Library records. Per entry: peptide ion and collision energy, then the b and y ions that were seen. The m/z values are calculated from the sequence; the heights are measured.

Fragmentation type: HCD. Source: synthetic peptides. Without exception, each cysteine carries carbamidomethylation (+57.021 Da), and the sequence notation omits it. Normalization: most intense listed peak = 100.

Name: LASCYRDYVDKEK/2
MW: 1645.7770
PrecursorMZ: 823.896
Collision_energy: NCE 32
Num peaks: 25
147.11 30 y1
185.13 25 b2
272.16 7 b3
276.16 48 y2
404.25 55 y3
432.19 4 b4
519.28 21 y4
618.35 4 y5
622.27 4 b10 2+
686.32 5 b11 2+
688.32 6 y10 2+
731.84 16 y11 2+
750.84 61 b12 2+
751.36 82 b6
767.35 11 y12 2+
781.41 12 y6
866.38 27 b7
1029.45 14 b8
1128.51 31 b9
1215.60 4 y9
1243.54 100 b10
1371.64 30 b11
1462.66 6 y11
1500.68 9 b12
1533.70 4 y12

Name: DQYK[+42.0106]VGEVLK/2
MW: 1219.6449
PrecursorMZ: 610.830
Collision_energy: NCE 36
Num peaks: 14
147.11 41 y1
244.09 100 b2
260.20 52 y2
359.27 25 y3
407.16 17 b3
407.76 2 y7 2+
488.31 4 y4
489.29 2 y8 2+
545.33 65 y5
577.26 8 b4
644.40 58 y6
676.33 1 b5
814.50 35 y7
977.57 32 y8

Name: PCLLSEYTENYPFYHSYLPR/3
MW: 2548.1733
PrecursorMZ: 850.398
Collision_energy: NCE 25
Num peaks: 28
258.09 59 b2
272.17 23 y2
371.17 66 b3
385.26 7 y3
386.71 6 y6 2+
484.26 38 b4
548.32 6 y4
571.29 14 b5
590.30 91 y9 2+
635.35 22 y5
671.83 16 y10 2+
700.33 20 b6
728.85 6 y11 2+
772.41 21 y6
793.38 17 y12 2+
843.90 27 y13 2+
863.40 14 b7
925.43 44 y14 2+
935.47 7 y7
989.95 28 y15 2+
1033.47 100 y16 2+
1082.54 8 y8
1090.01 70 y17 2+
1146.55 68 y18 2+
1179.59 74 y9
1207.53 17 b10
1226.57 18 y19 2+
1342.66 13 y10

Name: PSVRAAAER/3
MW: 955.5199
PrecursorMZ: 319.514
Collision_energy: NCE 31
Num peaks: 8
175.12 17 y1
304.16 1 y2
337.19 2 y6 2+
375.20 4 y3
386.72 11 y7 2+
430.24 100 y8 2+
446.24 5 y4
517.27 13 y5

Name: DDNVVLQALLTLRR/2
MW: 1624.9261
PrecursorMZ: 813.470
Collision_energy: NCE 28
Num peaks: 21
175.12 16 y1
345.10 9 b3
444.17 13 b4
485.81 1 y8 2+
542.35 3 y9 2+
543.24 5 b5
545.35 2 y4
591.89 3 y10 2+
641.42 5 y11 2+
656.33 3 b6
658.44 2 y5
698.44 100 y12 2+
755.96 63 y13 2+
771.52 2 y6
842.56 3 y7
855.42 3 b8
968.50 2 b9
970.62 3 y8
1083.70 3 y9
1182.77 2 y10
1451.82 8 b13

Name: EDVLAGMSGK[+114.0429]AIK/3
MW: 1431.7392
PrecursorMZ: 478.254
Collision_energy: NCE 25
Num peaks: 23
147.11 27 y1
245.08 15 b2
260.20 10 y2
287.19 1 y4 2+
315.70 4 y5 2+
331.23 8 y3
344.15 9 b3
359.22 18 y6 2+
424.74 24 y7 2+
453.25 59 y8 2+
457.23 3 b4
488.77 100 y9 2+
545.31 50 y10 2+
573.37 7 y4
585.29 9 b6
594.84 11 y11 2+
630.39 30 y5
652.36 3 y12 2+
716.33 3 b7
717.43 92 y6
848.47 9 y7
905.49 30 y8
976.52 14 y9

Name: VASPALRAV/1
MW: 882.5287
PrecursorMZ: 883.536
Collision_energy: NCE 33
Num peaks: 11
171.11 3 b2
258.14 9 b3
345.22 8 y3
355.20 4 b4
426.23 20 b5
539.32 12 b6
626.40 21 y6
695.42 47 b7
713.43 13 y7
766.46 13 b8
784.47 100 y8

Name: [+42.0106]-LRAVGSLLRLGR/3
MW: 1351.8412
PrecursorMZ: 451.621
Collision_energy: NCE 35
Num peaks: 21
175.12 20 y1
232.14 15 y2
251.17 2 y4 2+
307.71 4 y5 2+
312.20 16 b2
345.22 46 y3
364.25 3 y6 2+
383.24 10 b3
407.77 6 y7 2+
436.28 45 y8 2+
482.31 11 b4
485.81 46 y9 2+
504.82 14 b9 2+
521.33 100 y10 2+
539.33 28 b5
561.36 7 b10 2+
589.87 11 b11 2+
599.38 31 y11 2+
626.36 63 b6
739.45 39 b7
852.53 6 b8

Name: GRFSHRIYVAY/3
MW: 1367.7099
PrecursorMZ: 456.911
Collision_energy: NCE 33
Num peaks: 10
182.08 76 y1
214.13 4 b2
253.12 14 y2
371.20 30 b6 2+
427.74 21 b7 2+
448.23 2 b4
509.27 100 b8 2+
558.81 72 b9 2+
585.29 3 b5
594.33 49 b10 2+